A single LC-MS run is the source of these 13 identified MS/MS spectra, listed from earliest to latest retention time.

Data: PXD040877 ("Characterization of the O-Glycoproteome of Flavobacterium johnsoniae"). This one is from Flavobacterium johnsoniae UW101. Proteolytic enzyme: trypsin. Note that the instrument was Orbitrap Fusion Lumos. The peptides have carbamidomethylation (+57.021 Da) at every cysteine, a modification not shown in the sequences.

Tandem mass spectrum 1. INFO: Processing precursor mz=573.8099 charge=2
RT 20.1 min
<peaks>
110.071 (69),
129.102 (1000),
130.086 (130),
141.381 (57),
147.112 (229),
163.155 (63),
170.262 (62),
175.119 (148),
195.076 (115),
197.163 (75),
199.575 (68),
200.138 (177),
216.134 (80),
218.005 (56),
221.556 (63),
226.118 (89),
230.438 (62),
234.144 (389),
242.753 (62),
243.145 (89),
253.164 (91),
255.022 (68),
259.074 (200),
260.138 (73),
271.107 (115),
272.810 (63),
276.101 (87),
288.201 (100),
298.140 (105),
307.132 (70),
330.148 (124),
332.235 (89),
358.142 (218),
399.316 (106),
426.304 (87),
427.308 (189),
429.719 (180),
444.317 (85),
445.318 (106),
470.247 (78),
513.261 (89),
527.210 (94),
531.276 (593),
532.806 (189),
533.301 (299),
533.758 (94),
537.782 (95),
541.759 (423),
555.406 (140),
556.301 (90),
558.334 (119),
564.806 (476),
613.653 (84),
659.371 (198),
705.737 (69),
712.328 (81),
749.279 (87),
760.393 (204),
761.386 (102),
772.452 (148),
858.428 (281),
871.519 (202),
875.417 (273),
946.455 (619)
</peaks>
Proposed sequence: QM(ox)VLKPAESK - confident
PTMs: oxidation on M2
Calculated mass: 1145.6114 Da
Precursor mass error: -5.4 ppm
Protein: Candidate deacetylase Carbohydrate esterase family 14 (Fjoh_2961, A5FFN5)
Species: Flavobacterium johnsoniae
Matched peaks:
y1-H2O 129.102
y1-NH3 130.086
y1 147.112
y2-H2O 216.134
y2 234.144
b2-NH3 259.074
b2 276.101
PAE internal 298.140
b3-NH3 358.142
y5-H2O 513.261
y5 531.276
prec-H2O^2 564.806
y6 659.371
y7 772.452
y8 871.519
Another precursor seems to contribute: AKADSDALQAR [z=2] - y1 175.119, b2 200.138, y5 558.334, y7 760.393, y8 875.417, y9 946.455

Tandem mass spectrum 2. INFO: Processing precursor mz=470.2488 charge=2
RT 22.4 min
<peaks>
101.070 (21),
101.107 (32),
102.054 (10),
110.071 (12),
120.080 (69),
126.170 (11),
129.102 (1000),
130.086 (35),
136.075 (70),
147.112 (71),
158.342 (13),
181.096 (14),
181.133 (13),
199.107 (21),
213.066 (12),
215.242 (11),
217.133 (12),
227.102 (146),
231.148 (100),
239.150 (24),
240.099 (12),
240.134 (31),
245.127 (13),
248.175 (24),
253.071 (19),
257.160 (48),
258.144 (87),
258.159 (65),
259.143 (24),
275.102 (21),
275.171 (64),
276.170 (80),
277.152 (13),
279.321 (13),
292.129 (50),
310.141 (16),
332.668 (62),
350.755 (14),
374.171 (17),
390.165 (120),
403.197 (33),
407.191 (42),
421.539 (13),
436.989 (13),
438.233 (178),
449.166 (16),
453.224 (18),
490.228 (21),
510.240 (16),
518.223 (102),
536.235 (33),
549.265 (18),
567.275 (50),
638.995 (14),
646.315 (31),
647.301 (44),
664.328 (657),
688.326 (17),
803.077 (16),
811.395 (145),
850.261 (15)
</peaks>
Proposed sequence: KFPEYQK - confident
PTMs: none
Calculated mass: 938.4862 Da
Precursor mass error: -3.3 ppm
Protein: Heme A synthase (ctaA, A5FA69)
Species: Flavobacterium johnsoniae
Matched peaks:
immonium Q 101.070
a1 101.107
immonium E 102.054
immonium F 120.080
y1-H2O 129.102
y1-NH3 130.086
immonium Y 136.075
y1 147.112
PE-CO internal 199.107
FP-CO internal 217.133
PE internal 227.102
FP internal 245.127
a2 248.175
y2-H2O 257.160
y2-NH3 258.144
b2-H2O 258.159
b2-NH3 259.143
y2 275.171
b2 276.170
YQ internal 292.129
y5^2 332.668
FPE internal 374.171
PEY internal 390.165
y3 438.233
PEYQ internal 518.223
y4-H2O 549.265
y4 567.275
y5-H2O 646.315
y5-NH3 647.301
y5 664.328
y6 811.395

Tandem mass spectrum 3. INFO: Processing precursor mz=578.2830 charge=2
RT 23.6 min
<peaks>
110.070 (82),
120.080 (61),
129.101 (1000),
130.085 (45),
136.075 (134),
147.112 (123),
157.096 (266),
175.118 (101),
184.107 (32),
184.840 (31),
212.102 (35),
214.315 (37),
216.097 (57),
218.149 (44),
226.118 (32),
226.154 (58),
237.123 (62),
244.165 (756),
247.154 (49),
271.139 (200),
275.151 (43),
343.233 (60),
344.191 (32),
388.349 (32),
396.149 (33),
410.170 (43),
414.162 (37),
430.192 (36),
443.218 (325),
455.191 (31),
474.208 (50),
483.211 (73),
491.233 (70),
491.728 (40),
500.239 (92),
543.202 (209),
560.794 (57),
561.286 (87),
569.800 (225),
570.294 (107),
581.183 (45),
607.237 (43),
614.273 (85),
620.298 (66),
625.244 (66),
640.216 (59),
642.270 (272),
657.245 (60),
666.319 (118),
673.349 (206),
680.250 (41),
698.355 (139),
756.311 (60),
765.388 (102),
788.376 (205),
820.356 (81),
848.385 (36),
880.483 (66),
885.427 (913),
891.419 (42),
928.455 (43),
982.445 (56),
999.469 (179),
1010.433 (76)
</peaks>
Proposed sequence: GVNPDSNEVPK - confident
PTMs: none
Calculated mass: 1154.5568 Da
Precursor mass error: -4.6 ppm
Protein: PSP1 domain protein (Fjoh_0891, A5FLK0)
Species: Flavobacterium johnsoniae
Matched peaks:
a2 129.101
y1-NH3 130.085
y1 147.112
b2 157.096
NP-CO internal 184.107
NP internal 212.102
y2-H2O 226.154
y2 244.165
b3 271.139
y3 343.233
NPDS internal 414.162
SNEV internal 430.192
y8^2 443.218
y9-H2O^2 491.233
y9-NH3^2 491.728
y9^2 500.239
PDSNE internal 543.202
PDSNEV internal 642.270
y6 673.349
y7 788.376
y8 885.427
y9-NH3 982.445
y9 999.469

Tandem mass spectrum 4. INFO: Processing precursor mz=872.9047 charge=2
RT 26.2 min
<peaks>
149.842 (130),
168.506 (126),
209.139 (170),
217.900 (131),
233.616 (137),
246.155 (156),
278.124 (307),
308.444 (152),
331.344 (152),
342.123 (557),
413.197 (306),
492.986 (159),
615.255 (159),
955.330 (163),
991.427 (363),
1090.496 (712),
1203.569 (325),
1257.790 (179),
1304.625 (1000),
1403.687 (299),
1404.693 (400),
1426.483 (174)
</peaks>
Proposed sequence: M(ox)GHVTIVNENMQEAR - probable
PTMs: oxidation on M1
Calculated mass: 1743.8032 Da
Precursor mass error: -4.8 ppm
Protein: N5-carboxyaminoimidazole ribonucleotide synthase (purK, A5FMW2)
Species: Flavobacterium johnsoniae
Matched peaks:
y2 246.155
b3-CH4SO 278.124
b3 342.123
y8 991.427
y9 1090.496
y10 1203.569
y11 1304.625
y12 1403.687
y12 13C 1404.693

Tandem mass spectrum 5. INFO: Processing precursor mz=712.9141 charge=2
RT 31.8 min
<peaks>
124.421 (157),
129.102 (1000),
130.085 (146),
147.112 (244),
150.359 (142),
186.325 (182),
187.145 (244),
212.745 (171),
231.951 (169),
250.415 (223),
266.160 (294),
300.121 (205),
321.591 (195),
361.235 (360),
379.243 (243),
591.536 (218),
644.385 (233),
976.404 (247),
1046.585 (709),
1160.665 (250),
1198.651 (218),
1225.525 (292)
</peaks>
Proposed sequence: HKLPEQIIAFTK - probable
PTMs: none
Calculated mass: 1423.8187 Da
Precursor mass error: -3.6 ppm
Protein: SH3, type 3 domain protein (Fjoh_4710, A5FAQ4)
Species: Flavobacterium johnsoniae
Matched peaks:
y1-H2O 129.102
y1-NH3 130.085
y1 147.112
b2 266.160
b3-H2O 361.235
b3 379.243
y11^2 644.385
y9 1046.585

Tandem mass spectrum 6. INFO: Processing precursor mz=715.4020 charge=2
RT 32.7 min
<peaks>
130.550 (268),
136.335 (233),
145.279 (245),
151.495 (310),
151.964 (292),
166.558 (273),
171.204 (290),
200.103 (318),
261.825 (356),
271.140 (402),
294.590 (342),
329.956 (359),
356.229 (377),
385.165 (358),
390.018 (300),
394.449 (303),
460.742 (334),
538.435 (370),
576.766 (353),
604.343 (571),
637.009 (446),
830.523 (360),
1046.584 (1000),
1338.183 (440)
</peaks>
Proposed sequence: GAAALTDLINKNTK - probable
PTMs: none
Calculated mass: 1428.7936 Da
Precursor mass error: -2.9 ppm
Protein: AsmA family protein (Fjoh_1716, A5FJ68)
Species: Flavobacterium johnsoniae
Matched peaks:
b3 200.103
b4 271.140
INK internal 356.229
y5 604.343
y9 1046.584

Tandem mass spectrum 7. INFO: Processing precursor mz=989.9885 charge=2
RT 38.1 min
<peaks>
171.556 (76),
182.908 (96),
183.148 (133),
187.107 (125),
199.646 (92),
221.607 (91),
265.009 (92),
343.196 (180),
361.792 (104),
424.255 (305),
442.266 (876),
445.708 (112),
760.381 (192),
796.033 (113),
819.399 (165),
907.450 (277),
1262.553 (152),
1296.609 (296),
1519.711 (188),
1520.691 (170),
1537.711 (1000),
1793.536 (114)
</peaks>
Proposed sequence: DVKVPGSPYEFNQELEK - probable
PTMs: none
Calculated mass: 1977.9684 Da
Precursor mass error: -3.0 ppm
Protein: succinate dehydrogenase (Fjoh_0676, A5FM52)
Species: Flavobacterium johnsoniae
Matched peaks:
a2 187.107
b3 343.196
b4-H2O 424.255
b4 442.266
y6 760.381
y7 907.450
y10 1296.609
y13-H2O 1519.711
y13-NH3 1520.691
y13 1537.711

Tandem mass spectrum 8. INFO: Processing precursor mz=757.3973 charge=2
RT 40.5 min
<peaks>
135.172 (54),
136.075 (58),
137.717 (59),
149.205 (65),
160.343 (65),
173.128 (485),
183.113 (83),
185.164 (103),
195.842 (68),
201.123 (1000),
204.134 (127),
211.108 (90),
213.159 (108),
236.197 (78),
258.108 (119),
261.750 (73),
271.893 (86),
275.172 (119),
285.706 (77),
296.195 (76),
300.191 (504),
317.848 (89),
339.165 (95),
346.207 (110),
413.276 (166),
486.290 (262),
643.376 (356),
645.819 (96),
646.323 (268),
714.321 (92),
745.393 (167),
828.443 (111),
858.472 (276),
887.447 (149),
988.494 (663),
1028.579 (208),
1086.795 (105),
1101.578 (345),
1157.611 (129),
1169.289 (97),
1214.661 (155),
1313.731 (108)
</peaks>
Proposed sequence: EVGAEGILVCPIEK - probable
PTMs: only the fixed ones
Calculated mass: 1512.7858 Da
Precursor mass error: -3.8 ppm
Protein: ATP phosphoribosyltransferase (hisG, A5FFW6)
Species: Flavobacterium johnsoniae
Matched peaks:
a2 201.123
b2-H2O 211.108
GAE internal 258.108
b4-H2O 339.165
y4 486.290
y5 646.323
y6 745.393
y7 858.472
y9 1028.579
y10 1157.611
Another precursor seems to contribute: TVVLLTDEPSLAAGK [z=2] - y2 204.134, y3 275.172, b3 300.191, y4 346.207, b4 413.276, y7 643.376, y9 887.447, y10 988.494, y11 1101.578, y12 1214.661, y13 1313.731

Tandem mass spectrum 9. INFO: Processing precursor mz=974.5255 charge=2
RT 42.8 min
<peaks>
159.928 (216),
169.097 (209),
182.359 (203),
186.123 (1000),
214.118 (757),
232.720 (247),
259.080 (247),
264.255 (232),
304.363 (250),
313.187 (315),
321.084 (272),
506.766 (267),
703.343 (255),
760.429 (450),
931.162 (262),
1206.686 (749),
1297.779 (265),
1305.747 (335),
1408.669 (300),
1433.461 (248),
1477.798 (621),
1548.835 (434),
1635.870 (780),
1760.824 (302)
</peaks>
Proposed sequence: NVVSAGDVGYLISGIKEAR - probable
PTMs: none
Calculated mass: 1947.0425 Da
Precursor mass error: -3.1 ppm
Protein: Elongation factor 4 (lepA, A5FLU8)
Species: Flavobacterium johnsoniae
Matched peaks:
a2 186.123
b2 214.118
b3 313.187
y7 760.429
y11 1206.686
y12 1305.747
y14 1477.798
y15 1548.835
y16 1635.870

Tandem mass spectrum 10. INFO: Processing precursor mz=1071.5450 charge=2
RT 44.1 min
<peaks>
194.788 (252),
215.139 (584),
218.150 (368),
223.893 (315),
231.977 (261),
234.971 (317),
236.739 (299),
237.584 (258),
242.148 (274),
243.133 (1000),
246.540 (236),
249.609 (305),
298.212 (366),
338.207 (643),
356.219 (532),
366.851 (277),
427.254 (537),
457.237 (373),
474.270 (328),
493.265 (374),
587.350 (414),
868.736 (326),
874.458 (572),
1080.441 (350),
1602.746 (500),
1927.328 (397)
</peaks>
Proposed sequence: ELIAIANEDDLAGETIQQAK - probable
PTMs: none
Calculated mass: 2141.0852 Da
Precursor mass error: -4.5 ppm
Protein: DNA polymerase III subunit alpha (Fjoh_1310, A5FKC9)
Species: Flavobacterium johnsoniae
Matched peaks:
a2 215.139
y2 218.150
IQ internal 242.148
b2 243.133
LIA internal 298.212
b3-H2O 338.207
b3 356.219
b4 427.254
y4-NH3 457.237
y4 474.270
y5 587.350
y8 874.458
y15 1602.746

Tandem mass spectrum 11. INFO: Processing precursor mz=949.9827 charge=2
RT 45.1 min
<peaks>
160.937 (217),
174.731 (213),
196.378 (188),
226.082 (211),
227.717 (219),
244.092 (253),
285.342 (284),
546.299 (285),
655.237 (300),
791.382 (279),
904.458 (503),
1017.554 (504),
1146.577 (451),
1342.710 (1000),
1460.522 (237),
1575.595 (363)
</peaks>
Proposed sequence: EALENPVELLMNGDAKR - probable
PTMs: none
Calculated mass: 1897.9568 Da
Precursor mass error: -3.1 ppm
Protein: Dihydrolipoyllysine-residue succinyltransferase component of 2-oxoglutarate dehydrogenase complex (Fjoh_1255, A5FKI1)
Species: Flavobacterium johnsoniae
Matched peaks:
EN-H2O internal 226.082
EN internal 244.092
y5 546.299
y7 791.382
y8 904.458
y9 1017.554
y10 1146.577
y12 1342.710

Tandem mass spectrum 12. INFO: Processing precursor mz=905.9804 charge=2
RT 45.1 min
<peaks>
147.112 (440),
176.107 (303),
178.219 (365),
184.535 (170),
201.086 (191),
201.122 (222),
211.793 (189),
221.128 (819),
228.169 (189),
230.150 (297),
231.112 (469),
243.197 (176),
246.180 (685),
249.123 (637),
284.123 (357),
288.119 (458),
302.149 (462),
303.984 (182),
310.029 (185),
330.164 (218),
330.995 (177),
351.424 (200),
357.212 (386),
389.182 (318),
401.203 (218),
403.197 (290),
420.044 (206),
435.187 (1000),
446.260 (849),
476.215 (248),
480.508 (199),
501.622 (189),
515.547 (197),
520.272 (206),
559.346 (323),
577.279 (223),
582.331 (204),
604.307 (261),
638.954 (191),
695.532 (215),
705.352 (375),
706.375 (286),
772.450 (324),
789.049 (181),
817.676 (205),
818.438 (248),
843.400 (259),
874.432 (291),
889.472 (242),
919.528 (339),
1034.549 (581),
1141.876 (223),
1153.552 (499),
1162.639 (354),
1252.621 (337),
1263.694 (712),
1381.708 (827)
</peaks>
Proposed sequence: FTADITKDFNVIAEVK - confident
PTMs: none
Calculated mass: 1809.9513 Da
Precursor mass error: -2.8 ppm
Protein: SusC-like TonB-dependent receptor (Fjoh_4814, A5FAF5)
Species: Flavobacterium johnsoniae
Matched peaks:
y1 147.112
AE internal 201.086
a2 221.128
y2-H2O 228.169
TK internal 230.150
b2-H2O 231.112
y2 246.180
b2 249.123
TAD internal 288.119
b3-H2O 302.149
DIT internal 330.164
y3-H2O 357.212
TADI internal 401.203
b4 435.187
y4 446.260
DFNV internal 476.215
y5 559.346
b10^2 577.279
y7 772.450
b8-H2O 874.432
y8 919.528
y9 1034.549
b10 1153.552
y10 1162.639
b11 1252.621
y11 1263.694

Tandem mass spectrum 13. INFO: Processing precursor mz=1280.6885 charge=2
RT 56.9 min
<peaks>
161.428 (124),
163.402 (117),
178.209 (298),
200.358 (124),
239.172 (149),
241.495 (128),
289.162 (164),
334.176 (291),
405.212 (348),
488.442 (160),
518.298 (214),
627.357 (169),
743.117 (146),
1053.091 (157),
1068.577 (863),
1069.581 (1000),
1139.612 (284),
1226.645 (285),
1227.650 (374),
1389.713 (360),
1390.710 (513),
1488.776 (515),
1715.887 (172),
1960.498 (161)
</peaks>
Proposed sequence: GYIAIVLDNIVYSAPGVTSGPIAGGR - probable
PTMs: none
Calculated mass: 2559.3697 Da
Precursor mass error: -2.8 ppm
Protein: Multifunctional fusion protein (secDF, A5FHP4)
Species: Flavobacterium johnsoniae
Matched peaks:
y3 289.162
b3 334.176
b4 405.212
b5 518.298
y7 627.357
y12 1068.577
y22-H2O^2 1069.581
y13 1139.612
y14 1226.645
y14 13C 1227.650
y15 1389.713
y15 13C 1390.710
y16 1488.776
y18 1715.887